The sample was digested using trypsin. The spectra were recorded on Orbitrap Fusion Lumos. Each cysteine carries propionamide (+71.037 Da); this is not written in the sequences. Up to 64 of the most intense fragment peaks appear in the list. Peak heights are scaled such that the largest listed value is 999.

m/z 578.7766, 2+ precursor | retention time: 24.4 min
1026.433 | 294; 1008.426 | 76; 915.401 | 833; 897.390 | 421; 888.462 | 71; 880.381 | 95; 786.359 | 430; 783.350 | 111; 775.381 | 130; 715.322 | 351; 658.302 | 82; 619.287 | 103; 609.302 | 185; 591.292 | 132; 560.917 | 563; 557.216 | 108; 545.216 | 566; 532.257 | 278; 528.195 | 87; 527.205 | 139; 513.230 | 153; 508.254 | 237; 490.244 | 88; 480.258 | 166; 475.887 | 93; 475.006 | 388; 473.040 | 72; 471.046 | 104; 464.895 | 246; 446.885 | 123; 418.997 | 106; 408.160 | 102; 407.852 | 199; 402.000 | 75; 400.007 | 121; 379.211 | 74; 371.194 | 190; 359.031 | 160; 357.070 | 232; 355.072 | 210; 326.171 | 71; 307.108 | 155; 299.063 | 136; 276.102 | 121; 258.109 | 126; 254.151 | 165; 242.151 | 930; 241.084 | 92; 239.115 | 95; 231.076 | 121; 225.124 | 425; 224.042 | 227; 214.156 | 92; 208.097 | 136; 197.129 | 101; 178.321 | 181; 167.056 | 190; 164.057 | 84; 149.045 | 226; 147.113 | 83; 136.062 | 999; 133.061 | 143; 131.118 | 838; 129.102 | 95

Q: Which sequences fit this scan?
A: LQEAGIHTCN (confidence 99%)

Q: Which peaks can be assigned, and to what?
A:
133.06: y1
214.16: a2
225.12: b2-NH3
242.15: b2
258.11: internal EAG
307.11: y2
371.19: b3
379.21: internal AGIH
408.16: y3
513.23: y9-H2O++
527.21: y4-H2O
545.22: y4
658.30: y5
715.32: y6
786.36: y7
897.39: y8-H2O
915.40: y8
1026.43: y9-NH3

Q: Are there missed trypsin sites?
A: No, none.